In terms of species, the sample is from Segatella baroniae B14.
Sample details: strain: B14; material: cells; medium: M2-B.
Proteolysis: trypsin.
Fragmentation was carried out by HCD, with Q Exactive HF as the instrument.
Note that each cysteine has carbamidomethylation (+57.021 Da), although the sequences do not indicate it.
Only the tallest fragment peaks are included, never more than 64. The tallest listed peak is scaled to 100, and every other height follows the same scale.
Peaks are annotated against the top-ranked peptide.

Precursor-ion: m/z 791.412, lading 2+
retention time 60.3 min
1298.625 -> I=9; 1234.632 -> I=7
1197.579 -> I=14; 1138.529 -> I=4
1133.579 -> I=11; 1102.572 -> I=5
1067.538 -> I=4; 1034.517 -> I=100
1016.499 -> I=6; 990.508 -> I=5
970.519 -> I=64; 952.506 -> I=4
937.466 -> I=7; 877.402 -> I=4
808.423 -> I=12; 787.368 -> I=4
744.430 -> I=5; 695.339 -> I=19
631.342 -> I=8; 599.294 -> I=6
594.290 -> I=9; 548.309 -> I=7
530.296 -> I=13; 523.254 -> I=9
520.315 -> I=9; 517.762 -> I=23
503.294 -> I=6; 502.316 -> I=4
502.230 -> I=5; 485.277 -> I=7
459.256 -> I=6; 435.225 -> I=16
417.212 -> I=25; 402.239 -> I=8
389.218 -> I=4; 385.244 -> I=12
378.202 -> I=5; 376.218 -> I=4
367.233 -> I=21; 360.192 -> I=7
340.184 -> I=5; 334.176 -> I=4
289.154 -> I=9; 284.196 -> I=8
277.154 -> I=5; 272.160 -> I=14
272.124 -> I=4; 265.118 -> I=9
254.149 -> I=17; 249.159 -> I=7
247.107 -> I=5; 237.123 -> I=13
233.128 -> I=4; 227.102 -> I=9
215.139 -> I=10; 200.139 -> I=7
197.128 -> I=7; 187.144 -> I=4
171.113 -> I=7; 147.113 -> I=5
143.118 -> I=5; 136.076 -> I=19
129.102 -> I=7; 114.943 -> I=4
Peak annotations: y1-H2O (129.102); imm Y (136.076); a2 (143.118); y1 (147.113); b2 (171.113); internal-IT-CO (187.144); internal-IT-H2O (197.128); internal-IT (215.139); internal-PE (227.102); internal-TY-CO (237.123); internal-TY-H2O (247.107); internal-GIT-H2O (254.149); internal-TY (265.118); internal-GIT (272.160); b3 (284.196); internal-PEI (340.184); internal-ITY-H2O (360.192); b4-H2O (367.233); y3 (376.218); internal-ITY (378.202); b4 (385.244); internal-GITY (435.225); y4-CH4SO (459.256); y9^2 (517.762); a5 (520.315); y4 (523.254); b5-H2O (530.296); b5 (548.309); y5 (594.290); y10^2 (599.294); y6-CH4SO (631.342); y6 (695.339); y7 (808.423); y8 (937.466); b9-H2O (970.519); y9-H2O (1016.499); y9 (1034.517); y10-CH4SO (1133.579); y10 (1197.579); y11-CH4SO (1234.632); y11 (1298.625)
Best hit: LGITYPEITAM[+15.9949]QTK (near certain, 99%)
Calculated mass: 1580.8120 Da; Share of listed intensity explained: 80%; Species: Segatella baroniae; Stretches of unproven order: L1-G2, Q12-T13